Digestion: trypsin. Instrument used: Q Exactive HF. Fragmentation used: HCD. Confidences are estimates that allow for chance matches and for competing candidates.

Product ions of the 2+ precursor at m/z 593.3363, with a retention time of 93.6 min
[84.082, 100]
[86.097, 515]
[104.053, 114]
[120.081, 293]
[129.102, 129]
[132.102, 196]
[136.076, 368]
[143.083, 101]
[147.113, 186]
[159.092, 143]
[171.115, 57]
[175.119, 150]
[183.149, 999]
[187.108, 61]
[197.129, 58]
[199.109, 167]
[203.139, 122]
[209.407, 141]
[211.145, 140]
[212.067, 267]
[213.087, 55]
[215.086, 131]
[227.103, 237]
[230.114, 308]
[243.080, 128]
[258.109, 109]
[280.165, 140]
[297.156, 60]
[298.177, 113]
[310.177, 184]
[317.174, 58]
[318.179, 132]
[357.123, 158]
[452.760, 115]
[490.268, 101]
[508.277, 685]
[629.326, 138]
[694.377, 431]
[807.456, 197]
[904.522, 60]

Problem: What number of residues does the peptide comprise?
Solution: 11 residues.

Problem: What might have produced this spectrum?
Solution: (-17.03)-QAVPISVPTYK
Estimated confidence: 99%

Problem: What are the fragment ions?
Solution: [(508.277, "y4"), (86.097, "Imm-L/I"), (694.377, "y6"), (136.076, "Imm-Y"), (807.456, "y7"), (147.113, "y1"), (310.177, "y2"), (280.165, "internal PIS-H2O"), (129.102, "y1-H2O"), (452.760, "y8^2"), (298.177, "internal PIS"), (490.268, "y4-H2O"), (84.082, "Imm-K-NH3"), (904.522, "y8")]

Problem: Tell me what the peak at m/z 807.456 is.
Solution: The ion y7 gives the peak at m/z 807.456; it corresponds to the last 7 residues (ISVPTYK), charge 1+.

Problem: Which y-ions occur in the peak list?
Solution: y1, y2, y4, y6, y7 and y8.